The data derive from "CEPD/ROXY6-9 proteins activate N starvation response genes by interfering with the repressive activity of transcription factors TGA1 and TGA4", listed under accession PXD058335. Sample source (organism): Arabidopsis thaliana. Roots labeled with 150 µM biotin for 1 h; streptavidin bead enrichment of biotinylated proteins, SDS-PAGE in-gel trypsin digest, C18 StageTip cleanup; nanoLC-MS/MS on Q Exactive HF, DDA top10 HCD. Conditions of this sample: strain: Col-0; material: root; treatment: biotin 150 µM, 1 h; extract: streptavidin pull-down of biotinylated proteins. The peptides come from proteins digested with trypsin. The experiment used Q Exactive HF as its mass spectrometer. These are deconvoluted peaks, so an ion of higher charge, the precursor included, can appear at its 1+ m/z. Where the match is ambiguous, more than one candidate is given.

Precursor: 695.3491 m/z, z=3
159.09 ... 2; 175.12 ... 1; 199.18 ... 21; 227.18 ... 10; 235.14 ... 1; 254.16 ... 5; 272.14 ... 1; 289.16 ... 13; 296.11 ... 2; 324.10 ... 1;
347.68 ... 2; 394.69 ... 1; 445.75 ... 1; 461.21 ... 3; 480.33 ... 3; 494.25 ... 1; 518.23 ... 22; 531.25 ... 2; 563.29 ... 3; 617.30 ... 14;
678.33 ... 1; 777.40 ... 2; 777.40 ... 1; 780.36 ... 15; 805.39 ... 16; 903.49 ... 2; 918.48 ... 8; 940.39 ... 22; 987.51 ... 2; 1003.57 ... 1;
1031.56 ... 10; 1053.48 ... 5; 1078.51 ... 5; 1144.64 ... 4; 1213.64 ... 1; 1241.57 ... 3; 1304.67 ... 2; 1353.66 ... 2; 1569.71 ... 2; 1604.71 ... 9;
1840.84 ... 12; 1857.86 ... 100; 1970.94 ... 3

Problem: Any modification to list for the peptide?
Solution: Reportable modification: yes; carbamidomethylation on C11.

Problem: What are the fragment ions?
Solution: y1 = 175.12 | y2 = 289.16 | y4 = 461.21 | y5 = 518.23 | y6 = 617.30 | y7 = 780.36 | y8 = 940.39 | y9 = 1053.48 | y14 = 1604.71 | y16 = 1857.86 | y17 = 1970.94 | b2 = 227.18 | b4 = 480.33 | b8 = 903.49 | b9 = 1031.56 | b10 = 1144.64 | b11 = 1304.67 | y2-NH3 = 272.14 | y16-NH3 = 1840.84 | a2 = 199.18 | a9 = 1003.57 | PR internal = 254.16 | C(cam)Y-CO internal = 296.11 | C(cam)Y internal = 324.10 | PRPPD internal = 563.29

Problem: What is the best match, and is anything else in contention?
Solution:
- ILPRPPDNQLC(cam)YVGGDNR | 99%

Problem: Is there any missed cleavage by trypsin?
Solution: None were missed.

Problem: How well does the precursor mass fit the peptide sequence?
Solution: The deviation from the calculated m/z of 695.3496 is -0.7 ppm.

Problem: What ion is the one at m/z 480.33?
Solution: The ion b4 accounts for m/z 480.33: the first 4 residues (ILPR), charge 1+.

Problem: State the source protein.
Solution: AT4g05150/C17L7_70 (At4g05150, Q940N7), residues 69 to 86 (not unique: other genes encoding it, 3).